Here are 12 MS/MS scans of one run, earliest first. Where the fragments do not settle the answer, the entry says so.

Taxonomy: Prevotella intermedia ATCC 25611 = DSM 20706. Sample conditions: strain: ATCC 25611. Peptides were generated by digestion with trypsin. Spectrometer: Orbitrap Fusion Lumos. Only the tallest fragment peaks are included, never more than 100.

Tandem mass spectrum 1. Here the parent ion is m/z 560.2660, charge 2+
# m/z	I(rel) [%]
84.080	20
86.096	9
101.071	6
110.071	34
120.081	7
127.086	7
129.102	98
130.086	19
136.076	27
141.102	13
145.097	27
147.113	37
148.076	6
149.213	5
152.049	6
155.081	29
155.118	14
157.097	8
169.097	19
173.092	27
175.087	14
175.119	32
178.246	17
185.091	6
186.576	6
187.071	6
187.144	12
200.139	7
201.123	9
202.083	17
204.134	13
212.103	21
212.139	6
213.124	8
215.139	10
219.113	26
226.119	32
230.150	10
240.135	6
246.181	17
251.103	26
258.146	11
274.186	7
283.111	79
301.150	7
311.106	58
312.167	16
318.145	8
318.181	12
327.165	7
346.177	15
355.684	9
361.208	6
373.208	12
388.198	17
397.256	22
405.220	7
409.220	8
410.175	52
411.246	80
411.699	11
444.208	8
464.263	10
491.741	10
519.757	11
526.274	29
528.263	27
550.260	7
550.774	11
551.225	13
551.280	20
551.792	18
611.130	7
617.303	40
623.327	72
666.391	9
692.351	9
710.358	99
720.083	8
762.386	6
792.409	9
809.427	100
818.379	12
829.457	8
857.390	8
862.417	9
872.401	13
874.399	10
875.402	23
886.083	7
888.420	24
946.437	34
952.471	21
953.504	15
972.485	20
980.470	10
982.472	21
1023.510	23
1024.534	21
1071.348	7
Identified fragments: 175.119: y1, 274.186: y2, 411.246: y3, 526.274: y4, 623.327: y5, 312.167: y5++, 710.358: y6, 355.684: y6++, 809.427: y7, 405.220: y7++, 972.485: y8, 311.106: b2, 410.175: b3, 692.351: y6-H2O, 346.177: b3-CH4SO, 283.111: a2, 528.263: p-CH4SO++, 110.071: immonium H, 136.076: immonium Y
Putative peptide: M[Oxidation]YVSPDHVR
Estimated confidence: high

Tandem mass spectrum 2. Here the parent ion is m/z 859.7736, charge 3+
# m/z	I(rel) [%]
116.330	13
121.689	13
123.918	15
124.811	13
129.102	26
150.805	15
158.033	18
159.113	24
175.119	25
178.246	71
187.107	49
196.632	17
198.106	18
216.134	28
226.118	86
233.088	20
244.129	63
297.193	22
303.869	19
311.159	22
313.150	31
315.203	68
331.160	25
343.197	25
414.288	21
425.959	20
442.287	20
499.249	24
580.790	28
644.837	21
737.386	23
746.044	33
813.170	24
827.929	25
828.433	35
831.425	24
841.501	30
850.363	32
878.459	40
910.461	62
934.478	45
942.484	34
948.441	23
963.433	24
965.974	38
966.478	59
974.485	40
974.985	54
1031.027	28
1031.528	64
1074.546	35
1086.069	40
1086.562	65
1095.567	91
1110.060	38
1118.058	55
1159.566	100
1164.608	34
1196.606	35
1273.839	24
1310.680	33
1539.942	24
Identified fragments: 175.119: y1, 850.363: y7, 1159.566: y10, 737.386: y13++, 831.425: y15++, 910.461: y17++, 974.485: y18++, 1031.027: y19++, 1074.546: y20++, 1118.058: y21++, 187.107: b2, 244.129: b3, 343.197: b4, 1095.567: y10-CH4SO, 878.459: y17-CH4SO++, 942.484: y18-CH4SO++, 965.974: y18-NH3++, 1086.069: y21-CH4SO++, 226.118: b3-H2O, 499.249: b6-H2O, 159.113: a2, 216.134: a3, 315.203: a4, 331.160: int(SGVS), 966.478: y18-NH3++ isotope, 974.985: y18++ isotope, 1031.528: y19++ isotope, 1086.562: y21-CH4SO++ isotope
Putative peptide: VSGVSSIQTGSTVSKPVIHGM[Oxidation]YGNR
Estimated confidence: high

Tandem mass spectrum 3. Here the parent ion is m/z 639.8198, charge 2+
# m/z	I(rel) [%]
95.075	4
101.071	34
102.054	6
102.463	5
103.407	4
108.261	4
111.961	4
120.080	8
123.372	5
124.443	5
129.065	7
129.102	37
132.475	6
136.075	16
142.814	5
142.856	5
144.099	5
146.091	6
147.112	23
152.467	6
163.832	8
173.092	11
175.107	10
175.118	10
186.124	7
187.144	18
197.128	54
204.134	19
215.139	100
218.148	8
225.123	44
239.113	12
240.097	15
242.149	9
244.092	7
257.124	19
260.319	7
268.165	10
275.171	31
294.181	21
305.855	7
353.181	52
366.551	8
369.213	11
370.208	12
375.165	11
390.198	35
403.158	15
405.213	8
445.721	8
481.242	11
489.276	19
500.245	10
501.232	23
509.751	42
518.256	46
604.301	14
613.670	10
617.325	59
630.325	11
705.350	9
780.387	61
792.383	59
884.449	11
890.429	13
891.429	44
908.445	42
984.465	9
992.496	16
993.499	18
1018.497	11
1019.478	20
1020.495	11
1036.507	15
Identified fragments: 147.112: y1, 204.134: y2, 275.171: y3, 390.198: y4, 518.256: y5, 617.325: y6, 780.387: y7, 908.445: y8, 1036.507: y9, 129.102: y1-H2O, 186.124: y2-H2O, 500.245: y5-H2O, 501.232: y5-NH3, 890.429: y8-H2O, 445.721: y8-H2O++, 1018.497: y9-H2O, 1019.478: y9-NH3, 509.751: y9-H2O++, 225.123: b2-H2O, 353.181: b3-H2O, 481.242: b4-H2O, 102.054: a1, 215.139: a2, 129.065: int(AG), 242.149: int(IQ), 244.092: int(QD), 257.124: int(QQ), 370.208: int(IQQ), 101.071: immonium Q, 136.075: immonium Y
Putative peptide: EIQQYVQDAGK
Estimated confidence: high
Likely also present: ATLTVSTDNVTR/2 at m/z 639.34, with 173.092: b2, 175.118: y1, 489.276: y4, 604.301: y5, 705.350: y6, 792.383: y7, 992.496: y9

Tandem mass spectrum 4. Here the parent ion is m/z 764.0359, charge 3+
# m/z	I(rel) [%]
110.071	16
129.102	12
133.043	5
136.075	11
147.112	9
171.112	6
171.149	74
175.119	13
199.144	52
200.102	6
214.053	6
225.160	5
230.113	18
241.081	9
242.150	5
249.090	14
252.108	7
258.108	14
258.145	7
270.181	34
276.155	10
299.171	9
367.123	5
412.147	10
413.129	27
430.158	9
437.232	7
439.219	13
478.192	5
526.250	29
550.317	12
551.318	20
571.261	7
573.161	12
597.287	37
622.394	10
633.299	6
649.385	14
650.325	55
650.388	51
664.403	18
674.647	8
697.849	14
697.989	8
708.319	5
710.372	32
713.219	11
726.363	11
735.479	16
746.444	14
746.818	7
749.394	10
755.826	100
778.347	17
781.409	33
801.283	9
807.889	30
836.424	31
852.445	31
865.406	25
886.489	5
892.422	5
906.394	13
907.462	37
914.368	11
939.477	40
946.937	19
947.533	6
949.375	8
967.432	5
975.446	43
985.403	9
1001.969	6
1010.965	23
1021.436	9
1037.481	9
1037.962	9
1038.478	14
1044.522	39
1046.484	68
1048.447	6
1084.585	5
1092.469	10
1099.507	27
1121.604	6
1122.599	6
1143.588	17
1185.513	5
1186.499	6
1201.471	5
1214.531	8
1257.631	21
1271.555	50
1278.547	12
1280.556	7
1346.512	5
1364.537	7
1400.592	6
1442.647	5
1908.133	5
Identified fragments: 175.119: y1, 650.325: y5, 749.394: y6, 836.424: y7, 907.462: y8, 1044.522: y9, 1143.588: y10, 1257.631: y11, 697.849: y12++, 726.363: y13++, 807.889: y14++, 865.406: y15++, 946.937: y16++, 975.446: y17++, 1010.965: y18++, 1046.484: y19++, 697.989: y19+++, 199.144: b2, 270.181: b3, 633.299: y5-NH3, 1001.969: y18-H2O++, 1037.481: y19-H2O++, 1037.962: y19-NH3++, 171.149: a2, 200.102: int(AAG), 242.150: int(VAA), 258.145: int(ASV), 299.171: int(VAAG), 110.071: immonium H, 136.075: immonium Y
Putative peptide: VVAAGYDYGHNVHASVPNTYR
Estimated confidence: high
Likely also present: QEGDC[Carbamidomethyl]SAALASYEK/2 at m/z 764.83, with 147.112: y1, 258.108: b2, 276.155: y2, 430.158: b4, 439.219: y3, 526.250: y4, 597.287: y5, 710.372: y6, 781.409: y7, 852.445: y8, 939.477: y9, 1099.507: y10, 1214.531: y11, 1271.555: y12, 1400.592: y13

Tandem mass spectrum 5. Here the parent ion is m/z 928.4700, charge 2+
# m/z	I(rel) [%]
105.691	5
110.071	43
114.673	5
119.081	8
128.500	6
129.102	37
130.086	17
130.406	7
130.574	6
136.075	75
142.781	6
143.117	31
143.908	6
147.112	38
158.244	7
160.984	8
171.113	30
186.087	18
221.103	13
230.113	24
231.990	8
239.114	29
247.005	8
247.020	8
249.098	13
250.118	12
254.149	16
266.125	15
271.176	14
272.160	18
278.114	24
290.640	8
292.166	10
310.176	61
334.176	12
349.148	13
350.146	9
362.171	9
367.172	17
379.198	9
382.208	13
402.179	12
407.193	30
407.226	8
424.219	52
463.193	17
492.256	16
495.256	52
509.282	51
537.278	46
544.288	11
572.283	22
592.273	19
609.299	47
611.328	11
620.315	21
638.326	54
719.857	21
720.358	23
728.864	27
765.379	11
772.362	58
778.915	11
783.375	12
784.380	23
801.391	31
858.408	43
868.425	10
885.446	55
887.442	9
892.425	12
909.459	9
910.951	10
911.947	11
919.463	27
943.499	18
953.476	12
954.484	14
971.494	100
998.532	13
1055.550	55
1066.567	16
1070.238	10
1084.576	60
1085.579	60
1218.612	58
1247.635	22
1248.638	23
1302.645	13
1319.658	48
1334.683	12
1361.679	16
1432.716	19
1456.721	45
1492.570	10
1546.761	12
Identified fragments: 147.112: y1, 310.176: y2, 424.219: y3, 495.256: y4, 609.299: y5, 772.362: y6, 885.446: y7, 998.532: y8, 1055.550: y9, 1218.612: y10, 1319.658: y11, 1456.721: y12, 728.864: y12++, 171.113: b2, 272.160: b3, 537.278: b5, 638.326: b6, 801.391: b7, 858.408: b8, 971.494: b9, 1084.576: b10, 1247.635: b11, 1361.679: b12, 1432.716: b13, 1546.761: b14, 129.102: y1-H2O, 130.086: y1-NH3, 292.166: y2-H2O, 407.193: y3-NH3, 592.273: y5-NH3, 868.425: y7-NH3, 1302.645: y11-NH3, 719.857: y12-H2O++, 784.380: y13-NH3++, 254.149: b3-H2O, 382.208: b4-H2O, 620.315: b6-H2O, 783.375: b7-H2O, 953.476: b9-H2O, 1066.567: b10-H2O, 765.379: b14-NH3++, 143.117: a2, 509.282: a5, 943.499: a9, 919.463: p-H2O++, 186.087: int(NA), 221.103: int(HT-H2O), 230.113: int(TQ), 239.114: int(HT), 250.118: int(YN-CO), 266.125: int(QH), 278.114: int(YN), 334.176: int(YGI), 349.148: int(YNA), 367.172: int(TQH), 402.179: int(HTY), 463.193: int(YNAN), 110.071: immonium H, 136.075: immonium Y, 720.358: y12-H2O++ isotope, 954.484: b9-H2O isotope, 1085.579: b10 isotope, 1248.638: b11 isotope
Putative peptide: GLTQHTYGILYNANYK
Estimated confidence: high

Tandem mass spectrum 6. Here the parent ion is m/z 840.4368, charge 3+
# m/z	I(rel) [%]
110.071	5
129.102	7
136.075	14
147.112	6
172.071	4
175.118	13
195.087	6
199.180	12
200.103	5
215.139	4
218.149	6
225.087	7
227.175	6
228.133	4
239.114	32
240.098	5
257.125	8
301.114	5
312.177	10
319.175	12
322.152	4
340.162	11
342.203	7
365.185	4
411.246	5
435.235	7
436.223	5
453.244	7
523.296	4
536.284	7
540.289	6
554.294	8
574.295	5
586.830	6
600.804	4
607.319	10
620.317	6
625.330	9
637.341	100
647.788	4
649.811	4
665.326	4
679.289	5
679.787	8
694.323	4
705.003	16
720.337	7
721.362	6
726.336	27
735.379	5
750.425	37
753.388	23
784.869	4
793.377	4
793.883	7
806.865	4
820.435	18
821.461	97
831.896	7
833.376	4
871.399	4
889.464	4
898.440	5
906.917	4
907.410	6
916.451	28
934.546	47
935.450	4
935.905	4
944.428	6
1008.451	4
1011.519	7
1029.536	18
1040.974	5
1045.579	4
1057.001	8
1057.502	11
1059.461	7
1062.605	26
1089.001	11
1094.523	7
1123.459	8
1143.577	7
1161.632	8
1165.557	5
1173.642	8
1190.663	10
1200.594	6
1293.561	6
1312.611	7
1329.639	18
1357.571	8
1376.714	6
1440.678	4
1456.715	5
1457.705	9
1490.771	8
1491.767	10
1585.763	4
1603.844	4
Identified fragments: 175.118: y1, 312.177: y2, 411.246: y3, 540.289: y4, 637.341: y5, 319.175: y5++, 750.425: y6, 821.461: y7, 934.546: y8, 1062.605: y9, 1190.663: y10, 1490.771: y13, 1603.844: y14, 239.114: b2, 340.162: b3, 453.244: b4, 554.294: b5, 625.330: b6, 753.388: b7, 916.451: b8, 1029.536: b9, 1143.577: b10, 1200.594: b11, 600.804: b11++, 1329.639: b12, 665.326: b12++, 1457.705: b13, 1585.763: b14, 793.377: b14++, 620.317: y5-NH3, 1045.579: y9-NH3, 523.296: y9-NH3++, 1173.642: y10-NH3, 586.830: y10-H2O++, 322.152: b3-H2O, 435.235: b4-H2O, 536.284: b5-H2O, 607.319: b6-H2O, 735.379: b7-H2O, 898.440: b8-H2O, 1011.519: b9-H2O, 1312.611: b12-NH3, 1440.678: b13-NH3, 784.869: b14-NH3++, 172.071: int(NG), 200.103: int(AQ), 215.139: int(TL), 228.133: int(LN), 257.125: int(QQ), 301.114: int(NGE), 110.071: immonium H, 136.075: immonium Y, 793.883: b14++ isotope, 1491.767: y13 isotope
Putative peptide: THTLTAQYLNGEQQIALPEVHR
Estimated confidence: high
Likely also present: LLDPPLHEFVPHDEEGQEAM[Oxidation]AK/3 at m/z 840.07, with 147.112: y1, 218.149: y2, 227.175: b2, 342.203: b3, 365.185: y3, 436.223: y4, 1123.459: y10, 1161.632: b10, 1357.571: y12

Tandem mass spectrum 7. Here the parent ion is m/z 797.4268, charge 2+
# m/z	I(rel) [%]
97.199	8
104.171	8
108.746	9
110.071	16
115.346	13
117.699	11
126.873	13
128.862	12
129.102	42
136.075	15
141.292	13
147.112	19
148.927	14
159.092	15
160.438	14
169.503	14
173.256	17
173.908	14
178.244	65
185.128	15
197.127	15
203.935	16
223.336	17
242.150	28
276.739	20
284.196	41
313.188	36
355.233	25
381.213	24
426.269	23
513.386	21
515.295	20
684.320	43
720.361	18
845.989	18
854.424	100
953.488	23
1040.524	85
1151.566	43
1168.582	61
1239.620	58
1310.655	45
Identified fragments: 147.112: y1, 381.213: y3, 684.320: y6, 854.424: y8, 953.488: y9, 1040.524: y10, 1168.582: y11, 1239.620: y12, 1310.655: y13, 284.196: b3, 355.233: b4, 426.269: b5, 129.102: y1-H2O, 1151.566: y11-NH3, 185.128: int(IA), 242.150: int(GIA), 313.188: int(GIAA), 136.075: immonium Y
Putative peptide: LGIAAQSVGLSSEAYK
Estimated confidence: high

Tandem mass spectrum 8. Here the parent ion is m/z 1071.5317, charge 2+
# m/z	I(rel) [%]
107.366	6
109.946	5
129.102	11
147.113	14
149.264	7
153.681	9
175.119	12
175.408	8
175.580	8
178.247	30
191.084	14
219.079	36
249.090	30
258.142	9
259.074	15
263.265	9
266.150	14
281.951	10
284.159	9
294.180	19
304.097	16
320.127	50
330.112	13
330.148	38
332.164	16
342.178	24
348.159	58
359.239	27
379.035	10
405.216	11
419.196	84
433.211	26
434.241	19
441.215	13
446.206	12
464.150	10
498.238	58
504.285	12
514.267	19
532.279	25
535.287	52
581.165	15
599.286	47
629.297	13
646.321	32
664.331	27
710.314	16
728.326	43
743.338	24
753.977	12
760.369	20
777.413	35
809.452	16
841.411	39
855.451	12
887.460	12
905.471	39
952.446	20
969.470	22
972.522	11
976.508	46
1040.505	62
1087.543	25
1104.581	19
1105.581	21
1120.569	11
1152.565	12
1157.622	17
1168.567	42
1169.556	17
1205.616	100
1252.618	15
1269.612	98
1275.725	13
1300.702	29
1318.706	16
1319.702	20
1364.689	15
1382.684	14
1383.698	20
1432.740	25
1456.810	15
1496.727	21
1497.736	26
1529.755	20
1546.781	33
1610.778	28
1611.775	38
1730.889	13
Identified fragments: 147.113: y1, 294.180: y2, 441.215: y3, 498.238: y4, 599.286: y5, 728.326: y6, 841.411: y7, 969.470: y8, 1040.505: y9, 1168.567: y10, 1269.612: y11, 1382.684: y12, 1496.727: y13, 1610.778: y14, 348.159: b3, 419.196: b4, 532.279: b5, 646.321: b6, 760.369: b7, 129.102: y1-H2O, 434.241: y4-CH4SO, 535.287: y5-CH4SO, 664.331: y6-CH4SO, 710.314: y6-H2O, 777.413: y7-CH4SO, 905.471: y8-CH4SO, 952.446: y8-NH3, 976.508: y9-CH4SO, 1205.616: y11-CH4SO, 1318.706: y12-CH4SO, 1364.689: y12-H2O, 1432.740: y13-CH4SO, 1546.781: y14-CH4SO, 284.159: b3-CH4SO, 330.148: b3-H2O, 514.267: b5-H2O, 629.297: b6-NH3, 743.338: b7-NH3, 809.452: b8-CH4SO, 504.285: a5, 191.084: int(M[Oxidation]A-CO), 219.079: int(M[Oxidation]A), 249.090: int(TM[Oxidation]), 320.127: int(TM[Oxidation]A), 332.164: int(M[Oxidation]AL), 342.178: int(LNN), 433.211: int(TM[Oxidation]AL), 446.206: int(M[Oxidation]ALN), 1319.702: y12-CH4SO isotope, 1383.698: y12 isotope, 1497.736: y13 isotope, 1611.775: y14 isotope
Putative peptide: VTM[Oxidation]ALNNITQAQLETGM[Oxidation]FK
Estimated confidence: high

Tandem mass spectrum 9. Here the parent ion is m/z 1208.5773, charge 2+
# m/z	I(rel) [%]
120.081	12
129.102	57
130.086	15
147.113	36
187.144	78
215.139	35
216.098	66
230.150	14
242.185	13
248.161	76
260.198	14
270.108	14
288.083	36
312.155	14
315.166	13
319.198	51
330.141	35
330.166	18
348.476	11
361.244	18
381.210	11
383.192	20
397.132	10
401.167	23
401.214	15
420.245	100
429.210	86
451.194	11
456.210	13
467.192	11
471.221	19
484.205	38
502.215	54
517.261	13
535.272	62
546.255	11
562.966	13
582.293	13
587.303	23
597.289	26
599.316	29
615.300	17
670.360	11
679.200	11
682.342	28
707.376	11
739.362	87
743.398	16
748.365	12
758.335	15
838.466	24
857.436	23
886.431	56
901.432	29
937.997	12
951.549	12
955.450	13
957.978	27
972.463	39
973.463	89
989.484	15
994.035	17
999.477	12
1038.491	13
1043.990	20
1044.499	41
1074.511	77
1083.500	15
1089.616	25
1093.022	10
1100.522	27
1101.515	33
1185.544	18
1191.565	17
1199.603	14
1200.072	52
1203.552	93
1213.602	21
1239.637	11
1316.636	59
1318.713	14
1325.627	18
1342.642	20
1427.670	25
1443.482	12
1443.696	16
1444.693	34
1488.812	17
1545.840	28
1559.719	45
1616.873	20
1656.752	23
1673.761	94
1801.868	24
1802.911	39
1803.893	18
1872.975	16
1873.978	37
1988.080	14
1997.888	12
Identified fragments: 147.113: y1, 248.161: y2, 319.198: y3, 420.245: y4, 535.272: y5, 682.342: y6, 739.362: y7, 886.431: y8, 973.463: y9, 1074.511: y10, 1203.552: y11, 1316.636: y12, 1444.693: y13, 1559.719: y14, 1673.761: y15, 1801.868: y16, 901.432: y16++, 957.978: y17++, 1101.515: y20++, 215.139: b2, 330.166: b3, 502.215: b5, 615.300: b6, 743.398: b7, 857.436: b8, 972.463: b9, 1100.522: b10, 1213.602: b11, 1342.642: b12, 1443.696: b13, 129.102: y1-H2O, 130.086: y1-NH3, 230.150: y2-H2O, 517.261: y5-H2O, 1185.544: y11-H2O, 1427.670: y13-NH3, 1656.752: y15-NH3, 312.155: b3-H2O, 484.205: b5-H2O, 597.289: b6-H2O, 1083.500: b10-NH3, 1325.627: b12-NH3, 187.144: a2, 587.303: a6, 1200.072: p-NH3++, 242.185: int(LK), 288.083: int(DGD), 401.167: int(IDGD), 467.192: int(FGFD), 471.221: int(NDQI), 120.081: immonium F
Putative peptide: TIDGDLKNDQIETSFGFDTATK
Estimated confidence: high
Likely also present: NTNVIAGEAGGITQHIGAYSVTLK/2 at m/z 1207.63, with 216.098: b2, 260.198: y2, 330.141: b3, 361.244: y3, 429.210: b4, 838.466: y8, 951.549: y9, 1872.975: y19

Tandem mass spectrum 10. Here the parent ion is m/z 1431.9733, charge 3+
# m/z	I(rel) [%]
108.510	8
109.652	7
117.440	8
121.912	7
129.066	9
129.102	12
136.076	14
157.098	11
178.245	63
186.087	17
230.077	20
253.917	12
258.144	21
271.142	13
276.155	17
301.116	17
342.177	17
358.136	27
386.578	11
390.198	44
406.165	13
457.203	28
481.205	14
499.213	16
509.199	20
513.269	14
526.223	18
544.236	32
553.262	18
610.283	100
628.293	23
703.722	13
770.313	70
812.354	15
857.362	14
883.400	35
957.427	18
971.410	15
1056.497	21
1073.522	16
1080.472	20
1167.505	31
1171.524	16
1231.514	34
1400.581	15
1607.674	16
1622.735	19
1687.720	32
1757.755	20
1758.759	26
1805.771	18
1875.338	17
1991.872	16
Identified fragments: 276.155: y2, 390.198: y3, 553.262: y4, 610.283: y5, 770.313: y6, 883.400: y7, 1875.338: y32++, 157.098: b2, 342.177: b4, 457.203: b5, 544.236: b6, 258.144: y2-H2O, 499.213: y8-NH3++, 526.223: b6-H2O, 129.102: a2, 129.066: int(GA), 186.087: int(AN), 230.077: int(ND), 301.116: int(AND), 358.136: int(GAND), 136.076: immonium Y
Putative peptide: VGANDSPNSQVDNDNKYWIAQGQAMFNLSNMLC[Carbamidomethyl]GYNEK with an M+1 precursor
Estimated confidence: low
Lower-ranked matches: VGANDSPDSQVDNDNKYWIAQGQAMFNLSNMLC[Carbamidomethyl]GYNEK [very low]

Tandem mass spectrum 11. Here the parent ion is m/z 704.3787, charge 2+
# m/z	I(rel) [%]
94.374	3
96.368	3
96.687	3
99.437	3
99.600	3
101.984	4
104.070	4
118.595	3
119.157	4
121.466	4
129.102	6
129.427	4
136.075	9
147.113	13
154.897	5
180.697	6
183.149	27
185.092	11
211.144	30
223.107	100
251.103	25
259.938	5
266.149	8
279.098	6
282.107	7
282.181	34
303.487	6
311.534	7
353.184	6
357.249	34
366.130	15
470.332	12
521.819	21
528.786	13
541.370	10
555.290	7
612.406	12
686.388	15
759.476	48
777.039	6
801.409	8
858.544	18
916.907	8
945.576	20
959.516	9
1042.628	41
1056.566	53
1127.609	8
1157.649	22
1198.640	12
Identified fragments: 147.113: y1, 357.249: y3, 470.332: y4, 541.370: y5, 612.406: y6, 759.476: y7, 858.544: y8, 945.576: y9, 1042.628: y10, 521.819: y10++, 1157.649: y11, 251.103: b2, 366.130: b3, 129.102: y1-H2O, 223.107: a2, 183.149: int(LP-CO), 185.092: int(PS), 211.144: int(LP), 279.098: int(YD), 282.181: int(ALP), 136.075: immonium Y
Putative peptide: SYDPSVFAALPIK
Estimated confidence: high

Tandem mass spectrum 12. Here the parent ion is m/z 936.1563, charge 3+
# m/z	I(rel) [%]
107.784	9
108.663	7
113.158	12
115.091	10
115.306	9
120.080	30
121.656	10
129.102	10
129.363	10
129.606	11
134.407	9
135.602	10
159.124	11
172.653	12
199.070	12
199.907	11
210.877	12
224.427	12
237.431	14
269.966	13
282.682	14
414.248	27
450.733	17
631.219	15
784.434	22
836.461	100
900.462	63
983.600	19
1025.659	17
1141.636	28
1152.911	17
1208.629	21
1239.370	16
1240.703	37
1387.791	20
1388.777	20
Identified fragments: 414.248: y4, 900.462: y8, 450.733: y8++, 784.434: b8, 1141.636: b11, 1240.703: b12, 1387.791: b13, 836.461: y8-CH4SO, 1208.629: y12-CH4SO, 120.080: immonium F
Putative peptide: AADGSLLRPFIVFFGESVPM[Oxidation]IEPAAR
Estimated confidence: low